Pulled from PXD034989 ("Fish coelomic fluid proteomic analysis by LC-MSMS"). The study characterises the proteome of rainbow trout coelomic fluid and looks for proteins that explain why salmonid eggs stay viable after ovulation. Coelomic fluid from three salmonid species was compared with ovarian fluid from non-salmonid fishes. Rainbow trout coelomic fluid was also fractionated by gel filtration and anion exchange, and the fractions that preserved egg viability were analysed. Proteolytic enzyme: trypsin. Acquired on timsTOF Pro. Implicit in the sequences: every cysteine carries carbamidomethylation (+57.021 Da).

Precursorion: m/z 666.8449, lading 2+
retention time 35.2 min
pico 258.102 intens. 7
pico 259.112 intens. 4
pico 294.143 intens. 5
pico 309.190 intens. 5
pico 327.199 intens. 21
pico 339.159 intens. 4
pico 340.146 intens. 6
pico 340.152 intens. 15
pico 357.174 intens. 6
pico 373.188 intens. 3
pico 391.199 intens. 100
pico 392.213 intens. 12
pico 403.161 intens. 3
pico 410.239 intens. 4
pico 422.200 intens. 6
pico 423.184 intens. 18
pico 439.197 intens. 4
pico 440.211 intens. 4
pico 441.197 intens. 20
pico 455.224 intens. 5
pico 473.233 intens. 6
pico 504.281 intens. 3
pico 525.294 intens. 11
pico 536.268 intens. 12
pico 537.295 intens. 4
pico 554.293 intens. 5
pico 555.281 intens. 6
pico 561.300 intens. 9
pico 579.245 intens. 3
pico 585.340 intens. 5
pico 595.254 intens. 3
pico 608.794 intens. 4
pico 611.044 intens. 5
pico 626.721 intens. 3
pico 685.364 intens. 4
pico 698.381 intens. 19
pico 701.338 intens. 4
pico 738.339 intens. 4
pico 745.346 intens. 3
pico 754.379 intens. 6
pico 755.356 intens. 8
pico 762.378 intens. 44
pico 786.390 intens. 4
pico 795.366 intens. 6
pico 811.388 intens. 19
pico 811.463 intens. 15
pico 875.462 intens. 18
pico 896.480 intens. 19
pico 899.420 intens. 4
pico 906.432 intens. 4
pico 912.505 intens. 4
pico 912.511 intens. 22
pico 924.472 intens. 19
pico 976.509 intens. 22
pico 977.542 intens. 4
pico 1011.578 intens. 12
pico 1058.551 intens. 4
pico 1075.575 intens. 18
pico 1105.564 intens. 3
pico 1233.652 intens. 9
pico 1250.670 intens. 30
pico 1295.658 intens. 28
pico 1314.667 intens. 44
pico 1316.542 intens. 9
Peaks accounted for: 294.143: y2 +M(+15.99)K | 391.199: y3 +P | 504.281: y4 +I | 561.300: y5 +G | 762.378: y7 +NS | 875.462: y8 +L | 976.509: y9 +T | 1075.575: y10 +V | 357.174: b3 +QEV | 327.199: y3-CH4SO | 373.188: y3-H2O | 698.381: y7-CH4SO | 745.346: y7-NH3 | 811.463: y8-CH4SO | 912.511: y9-CH4SO | 1011.578: y10-CH4SO | 1058.551: y10-NH3 | 340.152: b3-NH3 | 440.211: b4-H2O | 441.197: b4-NH3 | 755.356: b7-NH3 | 811.388: b8-H2O | 924.472: b9-H2O
Interpretation: QEVTLNSGIPM(+15.99)K
Conf.: very strong, 99%
Lower-ranked matches: none
PTMs: oxidation on M11 | Monoisotopic mass: 1331.6755 Da | Matched intensity: 55% | Backbone bonds with an ion: 8 of 11 | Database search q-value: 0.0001 | Precursor neutral mass: 1331.675 Da | Order not shown by the fragments: Q1-E2, N6-S7, M11-K12